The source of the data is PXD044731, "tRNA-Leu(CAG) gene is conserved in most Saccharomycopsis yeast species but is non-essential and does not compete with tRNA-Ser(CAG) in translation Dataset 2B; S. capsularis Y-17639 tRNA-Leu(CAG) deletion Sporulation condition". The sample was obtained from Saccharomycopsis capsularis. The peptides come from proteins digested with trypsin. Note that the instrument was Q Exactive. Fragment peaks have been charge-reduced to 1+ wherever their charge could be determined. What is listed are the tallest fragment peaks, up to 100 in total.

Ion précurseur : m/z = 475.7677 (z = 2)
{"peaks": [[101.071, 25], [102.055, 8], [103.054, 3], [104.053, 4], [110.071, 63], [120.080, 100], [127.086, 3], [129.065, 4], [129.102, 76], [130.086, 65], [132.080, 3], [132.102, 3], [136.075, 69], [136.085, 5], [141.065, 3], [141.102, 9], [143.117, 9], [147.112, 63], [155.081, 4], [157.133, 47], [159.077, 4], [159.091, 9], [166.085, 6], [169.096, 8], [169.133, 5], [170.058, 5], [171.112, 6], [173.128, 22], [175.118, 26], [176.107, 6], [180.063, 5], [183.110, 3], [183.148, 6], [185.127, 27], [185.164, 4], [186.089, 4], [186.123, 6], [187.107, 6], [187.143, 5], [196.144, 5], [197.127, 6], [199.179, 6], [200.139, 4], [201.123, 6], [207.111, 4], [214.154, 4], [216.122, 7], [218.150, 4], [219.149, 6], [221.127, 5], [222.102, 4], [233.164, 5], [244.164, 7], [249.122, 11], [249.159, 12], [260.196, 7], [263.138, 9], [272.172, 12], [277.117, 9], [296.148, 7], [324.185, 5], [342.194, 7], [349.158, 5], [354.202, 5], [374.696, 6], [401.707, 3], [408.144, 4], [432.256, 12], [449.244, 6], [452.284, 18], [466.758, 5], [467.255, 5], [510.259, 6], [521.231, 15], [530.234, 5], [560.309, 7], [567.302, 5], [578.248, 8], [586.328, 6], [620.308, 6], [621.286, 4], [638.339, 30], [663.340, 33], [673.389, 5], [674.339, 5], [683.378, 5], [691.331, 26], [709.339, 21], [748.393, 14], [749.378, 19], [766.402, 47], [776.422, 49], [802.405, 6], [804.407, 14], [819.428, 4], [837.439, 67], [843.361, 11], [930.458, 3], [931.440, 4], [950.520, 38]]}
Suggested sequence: LAQADGLLK plus a sodium ion in place of a proton (+21.982 Da), site not determined [90%]
Protein match: 40S ribosomal protein S21 (DASC09_016710, A0AAV5QI46) | Protein positions: 72-80 | Measured neutral mass: 949.521 Da
Assignments: {"101.071": "imm(Q)", "129.102": "y1-H2O+", "130.086": "y1-NH3+", "147.112": "y1+", "157.133": "a2+", "185.127": "b2+", "260.196": "y2+", "374.696": "y7-H2O++", "408.144": "internal AQAD(na)", "466.758": "prec-H2O++", "467.255": "prec-NH3++", "521.231": "b5+", "567.302": "y5+", "578.248": "b6+", "638.339": "y6+", "663.340": "a7+", "691.331": "b7+", "748.393": "y7-H2O+", "749.378": "y7-NH3+", "766.402": "y7+", "776.422": "a8+", "804.407": "b8+", "819.428": "y8-H2O+", "837.439": "y8+", "950.520": "prec+"}